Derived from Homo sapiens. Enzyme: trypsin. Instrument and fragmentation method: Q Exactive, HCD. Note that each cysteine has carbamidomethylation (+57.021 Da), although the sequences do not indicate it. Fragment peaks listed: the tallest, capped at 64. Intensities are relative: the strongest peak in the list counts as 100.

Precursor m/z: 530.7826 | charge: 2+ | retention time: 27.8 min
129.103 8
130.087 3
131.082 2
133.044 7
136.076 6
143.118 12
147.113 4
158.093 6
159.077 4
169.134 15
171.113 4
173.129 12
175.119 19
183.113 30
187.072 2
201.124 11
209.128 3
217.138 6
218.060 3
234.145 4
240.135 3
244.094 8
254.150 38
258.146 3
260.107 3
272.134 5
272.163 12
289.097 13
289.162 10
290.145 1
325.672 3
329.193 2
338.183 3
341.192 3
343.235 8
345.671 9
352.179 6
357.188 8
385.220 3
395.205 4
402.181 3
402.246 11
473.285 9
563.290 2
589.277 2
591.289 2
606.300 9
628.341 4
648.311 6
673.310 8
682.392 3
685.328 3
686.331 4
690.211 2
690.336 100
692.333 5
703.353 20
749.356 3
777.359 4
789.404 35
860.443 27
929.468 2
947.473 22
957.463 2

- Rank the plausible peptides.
  LSAVCGALGGR, confident, 99%

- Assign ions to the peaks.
  y1 = 175.119; y3 = 289.162; y4 = 402.246; y5 = 473.285; y7 = 690.336; y7^2 = 345.671; y8 = 789.404; y8^2 = 395.205; y9 = 860.443; y10 = 947.473; b2 = 201.124; b3 = 272.163; y1-NH3 = 158.093; y3-NH3 = 272.134; y4-NH3 = 385.220; y7-NH3 = 673.310; y10-H2O = 929.468; b2-H2O = 183.113; b3-H2O = 254.150; a2 = 173.129; internal-SA-CO = 131.082; internal-AV-CO = 143.118; internal-SA = 159.077; internal-AV = 171.113; internal-CG = 218.060; internal-SAV-H2O = 240.135; internal-SAV = 258.146; internal-VC = 260.107; internal-CGA = 289.097; internal-CGAL = 402.181; imm C(cam) = 133.044

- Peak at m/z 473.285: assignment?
  m/z 473.285: y5, the last 5 residues (ALGGR), charge 1+.

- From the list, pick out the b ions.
  b2 and b3.